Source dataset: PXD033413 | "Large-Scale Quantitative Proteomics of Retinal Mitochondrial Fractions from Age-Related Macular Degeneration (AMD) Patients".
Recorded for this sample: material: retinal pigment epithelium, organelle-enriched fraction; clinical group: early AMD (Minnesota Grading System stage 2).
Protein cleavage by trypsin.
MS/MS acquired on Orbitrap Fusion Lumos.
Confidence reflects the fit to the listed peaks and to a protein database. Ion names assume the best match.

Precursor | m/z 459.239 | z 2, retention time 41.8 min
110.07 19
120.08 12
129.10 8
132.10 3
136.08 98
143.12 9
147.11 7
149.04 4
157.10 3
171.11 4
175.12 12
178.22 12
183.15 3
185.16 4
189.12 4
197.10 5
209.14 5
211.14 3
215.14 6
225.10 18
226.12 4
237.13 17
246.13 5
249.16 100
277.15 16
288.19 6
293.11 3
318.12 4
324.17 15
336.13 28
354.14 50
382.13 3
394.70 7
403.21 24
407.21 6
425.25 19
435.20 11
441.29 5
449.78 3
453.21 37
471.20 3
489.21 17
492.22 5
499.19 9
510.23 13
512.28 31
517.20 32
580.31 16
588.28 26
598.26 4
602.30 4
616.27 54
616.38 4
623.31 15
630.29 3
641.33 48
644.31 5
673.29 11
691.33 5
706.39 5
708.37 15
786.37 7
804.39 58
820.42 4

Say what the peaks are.
  132.10 y1 +I
  189.12 y2 +G
  288.19 y3 +V
  425.25 y4 +H
  512.28 y5 +S
  641.33 y6 +E
  804.39 y7 +Y
  277.15 b2 +IY
  630.29 b5 +ESH
  786.37 b7 +VG
  171.11 y2-H2O
  623.31 y6-H2O
  249.16 a2
  602.30 a5
  129.10 internal-VG-CO
  157.10 internal-VG
  197.10 internal-SH-CO
  209.14 internal-HV-CO
  225.10 internal-SH
  237.13 internal-HV
  293.11 internal-YE
  324.17 internal-SHV
  336.13 internal-ESH-H2O
  354.14 internal-ESH
  453.21 internal-ESHV
  517.20 internal-YESH
  110.07 immonium H
  136.08 immonium Y

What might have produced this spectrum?
IYESHVGI
How sure: 99%
Other contenders: nothing close

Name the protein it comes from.
1,4-alpha-glucan-branching enzyme (GBE1, Q04446), residues 199 to 206.